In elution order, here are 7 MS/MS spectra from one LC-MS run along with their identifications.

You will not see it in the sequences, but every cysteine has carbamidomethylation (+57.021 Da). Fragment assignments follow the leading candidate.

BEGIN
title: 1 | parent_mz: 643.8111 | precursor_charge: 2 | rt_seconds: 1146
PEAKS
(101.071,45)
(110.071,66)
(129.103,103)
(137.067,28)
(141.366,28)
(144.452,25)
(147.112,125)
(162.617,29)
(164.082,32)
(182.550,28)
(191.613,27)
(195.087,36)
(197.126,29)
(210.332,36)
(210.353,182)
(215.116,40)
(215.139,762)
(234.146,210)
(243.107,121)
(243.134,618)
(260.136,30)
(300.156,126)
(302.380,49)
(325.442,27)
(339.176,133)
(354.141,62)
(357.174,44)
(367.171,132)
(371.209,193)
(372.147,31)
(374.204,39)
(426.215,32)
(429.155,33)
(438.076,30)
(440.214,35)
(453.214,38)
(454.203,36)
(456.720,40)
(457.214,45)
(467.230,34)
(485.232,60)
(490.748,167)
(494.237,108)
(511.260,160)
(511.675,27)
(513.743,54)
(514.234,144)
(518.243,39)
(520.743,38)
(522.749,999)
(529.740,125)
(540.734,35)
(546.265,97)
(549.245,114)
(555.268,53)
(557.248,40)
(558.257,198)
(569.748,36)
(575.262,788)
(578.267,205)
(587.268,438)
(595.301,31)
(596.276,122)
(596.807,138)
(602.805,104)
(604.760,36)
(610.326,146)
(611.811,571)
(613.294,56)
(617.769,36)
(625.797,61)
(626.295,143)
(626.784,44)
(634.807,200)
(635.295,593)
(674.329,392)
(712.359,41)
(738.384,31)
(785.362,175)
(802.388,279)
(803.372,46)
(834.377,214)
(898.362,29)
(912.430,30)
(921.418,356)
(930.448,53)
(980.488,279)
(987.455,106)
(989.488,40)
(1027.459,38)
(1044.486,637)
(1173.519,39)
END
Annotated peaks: 147.11: y(1) | 234.15: y(2) | 371.21: y(3) | 518.24: y(4) | 575.26: y(5) | 674.33: y(6) | 802.39: y(7) | 930.45: y(8) | 987.46: y(9) | 494.24: y(9)++ | 1044.49: y(10) | 522.75: y(10)++ | 1173.52: y(11) | 587.27: y(11)++ | 243.13: b(2) | 300.16: b(3) | 357.17: b(4) | 485.23: b(5) | 613.29: b(6) | 712.36: b(7) | 129.10: y(1)-H2O | 511.26: y(5)-CH4SO | 557.25: y(5)-H2O | 610.33: y(6)-CH4SO | 738.38: y(7)-CH4SO | 785.36: y(7)-NH3 | 912.43: y(8)-H2O | 456.72: y(8)-H2O++ | 457.21: y(8)-NH3++ | 980.49: y(10)-CH4SO | 1027.46: y(10)-NH3 | 490.75: y(10)-CH4SO++ | 513.74: y(10)-H2O++ | 514.23: y(10)-NH3++ | 555.27: y(11)-CH4SO++ | 578.27: y(11)-H2O++ | 467.23: b(5)-H2O | 596.28: b(6)-NH3 | 215.14: a(2) | 611.81: precursor-CH4SO++ | 634.81: precursor-H2O++ | 635.30: precursor-NH3++ | 243.11: int(GGQ) | 429.16: int(GM[+15.9949]HS) | 101.07: imm(Q) | 110.07: imm(H)
Peptide call: LEGGQQVGM[+15.9949]HSK - 99%
PTMs: oxidation on M9
Formula: C52H87N17O19S
Precursor error: -0.7 ppm
Matched intensity: 75%
Taxon: Homo sapiens
Neutral mass: 1285.608 Da

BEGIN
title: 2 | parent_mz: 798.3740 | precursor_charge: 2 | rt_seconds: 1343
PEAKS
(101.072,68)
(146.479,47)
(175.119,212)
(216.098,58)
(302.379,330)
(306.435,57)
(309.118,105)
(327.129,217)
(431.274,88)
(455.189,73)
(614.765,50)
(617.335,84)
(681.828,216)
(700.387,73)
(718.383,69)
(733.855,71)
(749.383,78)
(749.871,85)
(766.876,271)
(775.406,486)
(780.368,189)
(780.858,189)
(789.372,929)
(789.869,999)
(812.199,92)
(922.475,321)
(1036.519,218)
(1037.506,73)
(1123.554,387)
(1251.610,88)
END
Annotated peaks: 175.12: y(1) | 431.27: y(3) | 617.34: y(5) | 718.38: y(6) | 775.41: y(7) | 922.48: y(8) | 1036.52: y(9) | 1123.55: y(10) | 1251.61: y(11) | 733.86: y(13)++ | 681.83: y(12)-NH3++ | 327.13: b(3)-H2O | 455.19: b(4)-H2O | 789.37: precursor-H2O++ | 789.87: precursor-NH3++ | 216.10: int(SQ) | 101.07: imm(Q)
Peptide call: ESQQSNFGTGEQKR - 99%
PTMs: none
Formula: C64H102N22O26
Precursor error: -0.1 ppm
Matched intensity: 74%
Taxon: Homo sapiens
Neutral mass: 1594.733 Da

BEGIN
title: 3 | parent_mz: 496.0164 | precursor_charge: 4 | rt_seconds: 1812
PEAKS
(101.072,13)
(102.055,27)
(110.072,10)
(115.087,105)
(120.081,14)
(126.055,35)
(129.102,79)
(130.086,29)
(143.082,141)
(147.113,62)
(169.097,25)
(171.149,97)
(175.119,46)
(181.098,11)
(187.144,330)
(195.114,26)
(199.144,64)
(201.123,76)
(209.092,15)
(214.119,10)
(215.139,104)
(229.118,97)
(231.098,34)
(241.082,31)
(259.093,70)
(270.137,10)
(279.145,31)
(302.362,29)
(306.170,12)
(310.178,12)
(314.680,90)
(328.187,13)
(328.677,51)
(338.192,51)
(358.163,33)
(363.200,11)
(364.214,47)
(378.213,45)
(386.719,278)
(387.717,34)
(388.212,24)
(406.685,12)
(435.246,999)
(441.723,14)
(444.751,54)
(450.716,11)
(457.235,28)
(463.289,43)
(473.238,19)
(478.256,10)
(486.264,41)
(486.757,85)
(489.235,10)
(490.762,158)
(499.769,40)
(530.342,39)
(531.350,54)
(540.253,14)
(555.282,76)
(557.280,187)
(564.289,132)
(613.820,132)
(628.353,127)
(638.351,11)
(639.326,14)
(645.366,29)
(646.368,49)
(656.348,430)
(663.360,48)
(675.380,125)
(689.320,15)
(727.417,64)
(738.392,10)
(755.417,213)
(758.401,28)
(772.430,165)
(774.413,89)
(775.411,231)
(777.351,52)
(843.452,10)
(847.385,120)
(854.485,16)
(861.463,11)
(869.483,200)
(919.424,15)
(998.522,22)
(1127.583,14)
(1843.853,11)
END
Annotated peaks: 175.12: y(1) | 363.20: y(3) | 675.38: y(6) | 338.19: y(6)++ | 772.43: y(7) | 386.72: y(7)++ | 869.48: y(8) | 435.25: y(8)++ | 998.52: y(9) | 499.77: y(9)++ | 1127.58: y(10) | 564.29: y(10)++ | 613.82: y(11)++ | 663.36: y(12)++ | 557.28: b(5) | 279.15: b(5)++ | 656.35: b(6) | 328.68: b(6)++ | 755.42: b(7) | 378.21: b(7)++ | 854.49: b(8) | 490.76: y(9)-H2O++ | 555.28: y(10)-H2O++ | 540.25: b(5)-NH3 | 270.14: b(5)-H2O++ | 639.33: b(6)-NH3 | 738.39: b(7)-NH3 | 101.07: a(1) | 628.35: a(6) | 727.42: a(7) | 171.15: int(VV-CO) | 195.11: int(PP) | 199.14: int(VV) | 201.12: int(VE-CO) | 229.12: int(VE) | 231.10: int(EE-CO) | 241.08: int(EE-H2O) | 259.09: int(EE) | 310.18: int(VVE-H2O) | 328.19: int(VVE) | 358.16: int(VEE) | 102.06: imm(E)
Peptide call: QRQSGVVVEEPPPSKTSR - 99%
PTMs: none
Formula: C83H141N27O29
Precursor error: -1.2 ppm
Matched intensity: 65%
Taxon: Homo sapiens
Neutral mass: 1980.036 Da

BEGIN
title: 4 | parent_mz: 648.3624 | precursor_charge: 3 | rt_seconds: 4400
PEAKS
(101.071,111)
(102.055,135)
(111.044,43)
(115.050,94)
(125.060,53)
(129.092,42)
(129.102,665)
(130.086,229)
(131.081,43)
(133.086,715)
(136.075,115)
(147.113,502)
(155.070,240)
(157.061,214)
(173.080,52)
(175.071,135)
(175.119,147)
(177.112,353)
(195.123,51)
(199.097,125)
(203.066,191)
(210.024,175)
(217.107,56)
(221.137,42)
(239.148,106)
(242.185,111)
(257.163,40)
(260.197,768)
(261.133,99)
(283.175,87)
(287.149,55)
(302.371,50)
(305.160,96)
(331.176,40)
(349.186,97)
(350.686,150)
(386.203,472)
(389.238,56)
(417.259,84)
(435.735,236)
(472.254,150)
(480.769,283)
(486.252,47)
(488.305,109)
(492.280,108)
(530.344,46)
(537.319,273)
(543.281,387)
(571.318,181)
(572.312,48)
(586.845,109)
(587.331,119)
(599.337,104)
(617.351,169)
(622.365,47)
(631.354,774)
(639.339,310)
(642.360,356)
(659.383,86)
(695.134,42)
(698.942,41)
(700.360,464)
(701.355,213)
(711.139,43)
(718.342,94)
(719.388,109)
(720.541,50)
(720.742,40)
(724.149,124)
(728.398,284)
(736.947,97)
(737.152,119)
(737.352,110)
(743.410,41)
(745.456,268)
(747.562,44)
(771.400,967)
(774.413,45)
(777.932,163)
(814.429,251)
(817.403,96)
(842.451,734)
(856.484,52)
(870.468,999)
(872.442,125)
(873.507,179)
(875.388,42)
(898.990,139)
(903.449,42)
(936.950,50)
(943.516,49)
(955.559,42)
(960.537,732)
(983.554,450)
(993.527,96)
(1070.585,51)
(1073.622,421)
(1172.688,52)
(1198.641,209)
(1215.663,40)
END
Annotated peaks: 147.11: y(1) | 260.20: y(2) | 389.24: y(3) | 195.12: y(3)++ | 488.31: y(4) | 617.35: y(5) | 745.46: y(6) | 873.51: y(7) | 960.54: y(8) | 480.77: y(8)++ | 1073.62: y(9) | 537.32: y(9)++ | 1172.69: y(10) | 586.85: y(10)++ | 622.37: y(11)++ | 472.25: b(4) | 571.32: b(5) | 700.36: b(6) | 350.69: b(6)++ | 771.40: b(7) | 386.20: b(7)++ | 870.47: b(8) | 435.74: b(8)++ | 983.55: b(9) | 492.28: b(9)++ | 1070.59: b(10) | 1198.64: b(11) | 728.40: b(13)++ | 777.93: b(14)++ | 842.45: b(15)++ | 898.99: b(16)++ | 129.10: y(1)-H2O | 130.09: y(1)-NH3 | 242.19: y(2)-H2O | 599.34: y(5)-H2O | 856.48: y(7)-NH3 | 943.52: y(8)-NH3 | 239.15: b(2)-NH3 | 719.39: b(13)-H2O++ | 743.41: a(7) | 955.56: a(9) | 642.36: precursor-H2O+++ | 101.07: imm(Q) | 102.06: imm(E)
Peptide call: RVSEVEAVLSQKEVELK - 99%
PTMs: none
Formula: C84H147N23O29
Precursor error: -4.2 ppm
Matched intensity: 63%
Taxon: Homo sapiens
Neutral mass: 1942.065 Da

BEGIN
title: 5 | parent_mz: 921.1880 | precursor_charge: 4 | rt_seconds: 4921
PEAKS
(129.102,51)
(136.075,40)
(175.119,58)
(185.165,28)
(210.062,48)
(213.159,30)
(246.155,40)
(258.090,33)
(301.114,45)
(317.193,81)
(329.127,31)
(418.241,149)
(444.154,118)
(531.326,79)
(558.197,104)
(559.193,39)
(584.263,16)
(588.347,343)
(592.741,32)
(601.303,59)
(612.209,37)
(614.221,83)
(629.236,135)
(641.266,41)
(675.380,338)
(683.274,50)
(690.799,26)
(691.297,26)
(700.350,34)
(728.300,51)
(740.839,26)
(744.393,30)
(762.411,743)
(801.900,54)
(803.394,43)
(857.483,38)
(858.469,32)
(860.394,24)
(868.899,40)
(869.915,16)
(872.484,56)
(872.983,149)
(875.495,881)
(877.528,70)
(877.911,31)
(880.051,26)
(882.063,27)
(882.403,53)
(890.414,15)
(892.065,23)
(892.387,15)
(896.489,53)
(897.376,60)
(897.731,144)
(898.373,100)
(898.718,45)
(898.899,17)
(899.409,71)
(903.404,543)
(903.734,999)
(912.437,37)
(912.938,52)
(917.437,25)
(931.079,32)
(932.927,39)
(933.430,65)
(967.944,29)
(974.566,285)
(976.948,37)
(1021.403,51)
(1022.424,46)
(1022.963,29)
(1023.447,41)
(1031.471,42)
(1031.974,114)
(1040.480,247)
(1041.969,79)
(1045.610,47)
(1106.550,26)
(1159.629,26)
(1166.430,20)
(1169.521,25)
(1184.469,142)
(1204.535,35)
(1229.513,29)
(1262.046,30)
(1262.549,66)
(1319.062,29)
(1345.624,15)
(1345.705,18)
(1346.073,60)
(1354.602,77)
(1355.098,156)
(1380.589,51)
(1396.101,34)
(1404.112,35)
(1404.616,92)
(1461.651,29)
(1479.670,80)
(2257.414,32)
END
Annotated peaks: 175.12: y(1) | 246.16: y(2) | 317.19: y(3) | 418.24: y(4) | 531.33: y(5) | 588.35: y(6) | 675.38: y(7) | 762.41: y(8) | 875.50: y(9) | 974.57: y(10) | 1045.61: y(11) | 1159.63: y(12) | 1345.71: y(14) | 801.90: y(16)++ | 614.22: b(5) | 1021.40: b(8) | 1184.47: b(9) | 592.74: b(9)++ | 641.27: b(10)++ | 1380.59: b(11) | 690.80: b(11)++ | 1479.67: b(12) | 868.90: b(14)++ | 932.93: b(15)++ | 1040.48: b(17)++ | 1204.54: b(20)++ | 1262.05: b(21)++ | 1319.06: b(22)++ | 1354.60: b(23)++ | 903.40: b(23)+++ | 1404.11: b(24)++ | 744.39: y(8)-H2O | 857.48: y(9)-H2O | 858.47: y(9)-NH3 | 1461.65: b(12)-H2O | 860.39: b(14)-NH3++ | 967.94: b(16)-NH3++ | 1031.47: b(17)-H2O++ | 1031.97: b(17)-NH3++ | 1346.07: b(23)-NH3++ | 185.17: int(VL-CO) | 213.16: int(VL) | 258.09: int(PC) | 301.11: int(ADN) | 329.13: int(PCA) | 444.15: int(PCAD) | 558.20: int(PCADN) | 629.24: int(PCADNA) | 136.08: imm(Y) | 691.30: b(11)++ M+1 | 903.73: b(23)+++ M+1 | 933.43: b(15)++ M+1 | 1262.55: b(21)++ M+1 | 1355.10: b(23)++ M+1 | 1404.62: b(24)++ M+1
Peptide call: EAM[+15.9949]EHPYFYPVVKEQSQPCADNAVLSSGLTAAR - 99%
PTMs: oxidation on M3
Formula: C160H245N43O53S2
Precursor error: -0.3 ppm
Matched intensity: 78%
Taxon: Homo sapiens
Neutral mass: 3680.723 Da

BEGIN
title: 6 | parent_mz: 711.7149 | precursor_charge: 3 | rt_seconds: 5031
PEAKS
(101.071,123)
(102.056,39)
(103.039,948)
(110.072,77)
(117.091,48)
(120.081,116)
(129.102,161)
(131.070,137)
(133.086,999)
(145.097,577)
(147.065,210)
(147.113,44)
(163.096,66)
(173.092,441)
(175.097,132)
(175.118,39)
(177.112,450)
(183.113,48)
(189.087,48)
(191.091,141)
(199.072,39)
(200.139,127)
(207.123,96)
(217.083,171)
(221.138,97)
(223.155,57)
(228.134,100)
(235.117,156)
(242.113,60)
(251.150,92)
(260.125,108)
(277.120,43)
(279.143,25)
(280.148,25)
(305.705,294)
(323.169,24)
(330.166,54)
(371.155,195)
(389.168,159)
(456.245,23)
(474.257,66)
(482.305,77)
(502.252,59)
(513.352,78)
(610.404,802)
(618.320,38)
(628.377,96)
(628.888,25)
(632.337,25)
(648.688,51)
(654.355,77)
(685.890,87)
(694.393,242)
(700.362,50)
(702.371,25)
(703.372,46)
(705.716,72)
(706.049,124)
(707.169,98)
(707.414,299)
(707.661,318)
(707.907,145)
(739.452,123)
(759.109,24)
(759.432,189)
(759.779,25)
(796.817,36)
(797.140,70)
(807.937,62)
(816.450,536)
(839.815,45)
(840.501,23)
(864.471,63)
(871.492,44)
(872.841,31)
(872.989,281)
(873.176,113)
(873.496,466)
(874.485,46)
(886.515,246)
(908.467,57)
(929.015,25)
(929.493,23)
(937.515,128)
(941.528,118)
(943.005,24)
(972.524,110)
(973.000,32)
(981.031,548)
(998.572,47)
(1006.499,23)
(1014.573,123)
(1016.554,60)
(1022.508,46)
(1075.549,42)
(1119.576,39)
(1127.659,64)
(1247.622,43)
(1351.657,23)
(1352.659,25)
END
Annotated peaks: 147.11: y(1) | 513.35: y(4) | 610.40: y(5) | 305.71: y(5)++ | 739.45: y(6) | 886.52: y(7) | 1014.57: y(8) | 1127.66: y(9) | 628.38: y(10)++ | 685.89: y(11)++ | 759.43: y(12)++ | 816.45: y(13)++ | 872.99: y(14)++ | 937.52: y(15)++ | 981.03: y(16)++ | 654.36: y(16)+++ | 1016.55: y(17)++ | 173.09: b(2) | 260.13: b(3) | 389.17: b(4) | 502.25: b(5) | 1119.58: b(10) | 1247.62: b(11) | 129.10: y(1)-H2O | 200.14: y(3)-NH3++ | 807.94: y(13)-NH3++ | 864.47: y(14)-NH3++ | 972.52: y(16)-NH3++ | 242.11: b(3)-H2O | 371.16: b(4)-H2O | 145.10: a(2) | 474.26: a(5) | 705.72: precursor-H2O+++ | 706.05: precursor-NH3+++ | 189.09: int(SE-CO) | 199.07: int(SE-H2O) | 217.08: int(SE) | 228.13: int(IN) | 277.12: int(FE) | 330.17: int(SEI) | 101.07: imm(Q) | 102.06: imm(E) | 120.08: imm(F) | 873.50: y(14)++ M+1
Peptide call: TASEINFDKLQFEPPLRK - 99%
PTMs: none
Formula: C97H153N25O29
Precursor error: -1.7 ppm
Matched intensity: 54%
Taxon: Homo sapiens
Neutral mass: 2132.123 Da

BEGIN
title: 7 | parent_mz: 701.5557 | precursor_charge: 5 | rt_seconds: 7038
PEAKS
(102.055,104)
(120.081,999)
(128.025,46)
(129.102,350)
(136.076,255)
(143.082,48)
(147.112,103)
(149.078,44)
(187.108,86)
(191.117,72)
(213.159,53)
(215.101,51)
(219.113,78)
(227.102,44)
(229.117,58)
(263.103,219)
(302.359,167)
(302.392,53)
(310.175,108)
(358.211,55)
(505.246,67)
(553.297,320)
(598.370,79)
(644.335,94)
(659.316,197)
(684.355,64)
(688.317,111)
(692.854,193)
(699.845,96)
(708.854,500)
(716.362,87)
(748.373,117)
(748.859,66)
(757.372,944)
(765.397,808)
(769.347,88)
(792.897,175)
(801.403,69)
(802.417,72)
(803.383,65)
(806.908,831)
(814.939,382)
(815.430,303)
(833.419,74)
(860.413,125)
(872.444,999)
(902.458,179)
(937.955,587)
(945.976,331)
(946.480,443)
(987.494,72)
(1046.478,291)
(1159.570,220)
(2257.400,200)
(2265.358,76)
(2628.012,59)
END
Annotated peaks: 147.11: y(1) | 310.18: y(2) | 553.30: y(5) | 716.36: y(6) | 803.38: y(7) | 860.41: y(8) | 1046.48: y(10) | 1159.57: y(11) | 644.34: y(12)++ | 708.85: y(13)++ | 765.40: y(14)++ | 814.94: y(15)++ | 872.44: y(16)++ | 945.98: y(17)++ | 688.32: b(6) | 801.40: b(7) | 902.46: b(8) | 692.85: b(12)++ | 757.37: b(13)++ | 505.25: b(13)+++ | 806.91: b(14)++ | 937.96: b(16)++ | 987.49: b(17)++ | 129.10: y(1)-H2O | 699.85: y(13)-H2O++ | 748.37: b(13)-H2O++ | 748.86: b(13)-NH3++ | 187.11: int(SV) | 213.16: int(VL) | 215.10: int(DV) | 227.10: int(PE) | 229.12: int(LD) | 263.10: int(FD) | 358.21: int(TKQ) | 102.06: imm(E) | 120.08: imm(F) | 136.08: imm(Y) | 946.48: y(17)++ M+1
Peptide call: KLDEDSLTKQPEEVFDVLEKLGEGSYGSVYK with an M+1 precursor - 90%
PTMs: none
Formula: C156H244N36O55
Matched intensity: 85%
Taxon: Homo sapiens
Neutral mass: 3502.742 Da (M+1 peak)

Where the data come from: Species of origin: Homo sapiens. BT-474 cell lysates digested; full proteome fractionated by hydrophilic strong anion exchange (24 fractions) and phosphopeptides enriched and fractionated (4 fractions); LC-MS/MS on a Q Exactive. Experimental condition: material: cultured breast cancer cells. Digestion protease: trypsin. Spectra were acquired by HCD fragmentation.